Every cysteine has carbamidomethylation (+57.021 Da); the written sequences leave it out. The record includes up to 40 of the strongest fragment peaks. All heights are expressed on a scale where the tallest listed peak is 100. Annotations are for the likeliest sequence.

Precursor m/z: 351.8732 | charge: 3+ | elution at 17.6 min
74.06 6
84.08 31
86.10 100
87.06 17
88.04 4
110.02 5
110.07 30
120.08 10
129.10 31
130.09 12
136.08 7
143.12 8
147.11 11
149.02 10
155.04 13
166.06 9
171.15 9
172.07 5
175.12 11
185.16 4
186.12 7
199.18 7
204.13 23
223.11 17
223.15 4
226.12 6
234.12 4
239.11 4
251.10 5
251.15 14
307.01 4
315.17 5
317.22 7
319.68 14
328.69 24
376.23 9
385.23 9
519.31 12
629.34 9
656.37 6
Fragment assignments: 74.06: y1^2, 84.08: Imm-K-NH3, 86.10: Imm-L/I, 87.06: a1, 110.07: Imm-H, 129.10: y1-H2O, 130.09: y1-NH3, 147.11: y1, 155.04: b2-NH3, 172.07: b2, 186.12: y2-H2O, 204.13: y2, 223.15: internal IH-CO, 239.11: internal HT, 251.15: internal IH, 317.22: y3, 319.68: y6-H2O^2, 328.69: y6^2, 376.23: y7-H2O^2, 385.23: y7^2, 519.31: y5, 656.37: y6
Suggested sequence: NGIIHTTIGK (high, 99%)
Chemical formula: C46H80N14O14 | Theoretical neutral mass: 1052.5978 Da | Precursor error: -0.1 ppm | Explained intensity: 75% | Backbone bonds with an ion: 7 of 9 | Precursor neutral mass: 1052.598 Da | Residues whose order the peaks leave open: N1-G2

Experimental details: The digest was prepared with trypsin. Run on Q Exactive HF, fragmented with HCD.